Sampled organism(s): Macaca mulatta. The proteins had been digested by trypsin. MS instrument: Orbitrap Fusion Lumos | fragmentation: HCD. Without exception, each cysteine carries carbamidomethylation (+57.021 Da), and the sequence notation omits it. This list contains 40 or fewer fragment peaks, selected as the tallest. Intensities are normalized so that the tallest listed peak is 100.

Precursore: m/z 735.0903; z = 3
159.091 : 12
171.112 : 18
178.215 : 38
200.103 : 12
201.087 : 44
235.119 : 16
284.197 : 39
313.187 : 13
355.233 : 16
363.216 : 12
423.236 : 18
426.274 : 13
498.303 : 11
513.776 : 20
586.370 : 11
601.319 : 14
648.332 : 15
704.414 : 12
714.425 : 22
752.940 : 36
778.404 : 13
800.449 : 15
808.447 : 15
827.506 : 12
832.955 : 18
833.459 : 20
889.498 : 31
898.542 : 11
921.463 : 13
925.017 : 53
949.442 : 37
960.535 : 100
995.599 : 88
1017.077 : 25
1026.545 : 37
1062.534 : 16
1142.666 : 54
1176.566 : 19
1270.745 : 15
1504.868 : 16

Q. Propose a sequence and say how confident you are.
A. GLIAALCPHKFPALQNLALR [0.99]

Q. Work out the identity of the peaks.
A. y5 at 586.370, y6 at 714.425, y7 at 827.506, y8 at 898.542, y9 at 995.599, y9^2+ at 498.303, y10 at 1142.666, y12^2+ at 704.414, y13 at 1504.868, y13^2+ at 752.940, y14^2+ at 832.955, y15^2+ at 889.498, y16^2+ at 925.017, y17^2+ at 960.535, y18^2+ at 1017.077, b2 at 171.112, b3 at 284.197, b4 at 355.233, b5 at 426.274, b15-H2O^2+ at 800.449, int PH at 235.119, int ALQ at 313.187, int PHK at 363.216, y14^2+ M+1 at 833.459

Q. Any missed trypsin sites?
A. The sequence shows 1: after K10.

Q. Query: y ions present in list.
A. y5, y6, y7, y8, y9, y10, y12, y13, y14, y15, y16, y17 and y18.